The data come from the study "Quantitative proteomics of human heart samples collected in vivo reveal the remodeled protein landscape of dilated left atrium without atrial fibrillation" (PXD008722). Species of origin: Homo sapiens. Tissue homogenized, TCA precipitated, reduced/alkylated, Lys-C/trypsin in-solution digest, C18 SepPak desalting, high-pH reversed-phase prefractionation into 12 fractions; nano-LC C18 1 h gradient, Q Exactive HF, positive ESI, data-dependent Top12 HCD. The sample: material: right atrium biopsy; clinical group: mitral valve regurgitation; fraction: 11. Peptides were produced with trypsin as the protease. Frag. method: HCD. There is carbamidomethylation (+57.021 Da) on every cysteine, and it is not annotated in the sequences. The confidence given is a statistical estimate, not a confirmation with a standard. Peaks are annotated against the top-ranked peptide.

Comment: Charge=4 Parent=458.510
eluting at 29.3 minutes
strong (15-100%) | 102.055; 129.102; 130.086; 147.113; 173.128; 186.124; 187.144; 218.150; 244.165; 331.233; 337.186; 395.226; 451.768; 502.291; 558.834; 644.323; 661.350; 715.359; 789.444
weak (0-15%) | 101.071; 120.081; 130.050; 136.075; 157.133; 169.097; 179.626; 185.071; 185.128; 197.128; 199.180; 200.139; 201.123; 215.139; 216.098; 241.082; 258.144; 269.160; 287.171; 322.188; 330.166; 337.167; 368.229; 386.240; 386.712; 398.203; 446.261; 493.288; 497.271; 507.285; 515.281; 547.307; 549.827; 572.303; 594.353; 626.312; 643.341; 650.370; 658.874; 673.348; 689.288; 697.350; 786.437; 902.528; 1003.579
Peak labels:
mz,ion
147.113,y1
218.150,y2
331.233,y3
446.261,y4
547.307,y5
661.350,y6
789.444,y7
395.226,y7++
902.528,y8
451.768,y8++
1003.579,y9
502.291,y9++
558.834,y10++
594.353,y11++
658.874,y12++
186.124,b2
287.171,b3
386.240,b4
515.281,b5
258.144,b5++
644.323,b6
715.359,b7
129.102,y1-H2O
130.086,y1-NH3
200.139,y2-H2O
201.123,y2-NH3
643.341,y6-H2O
386.712,y7-NH3++
493.288,y9-H2O++
549.827,y10-H2O++
169.097,b2-NH3
269.160,b3-H2O
368.229,b4-H2O
497.271,b5-H2O
626.312,b6-H2O
697.350,b7-H2O
157.133,internal AL-CO
185.128,internal AL
187.144,internal LT-CO
197.128,internal LT-H2O
215.139,internal LT
216.098,internal NT
330.166,internal TVE
102.055,immonium E
ID: GKTVEEALTIKNTDIAK (prob. 99%)
Mods: none
Chemical formula: C79H139N21O28
Calculated mass: 1830.0098 Da
Bond coverage: 15 of 16
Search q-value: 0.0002
Source protein: Iron-sulfur cluster assembly enzyme ISCU (ISCU, Q9H1K1)
Position in protein: 111-127
Species: Homo sapiens
Measured neutral mass: 1830.011 Da
Residues whose order the peaks leave open: G1-K2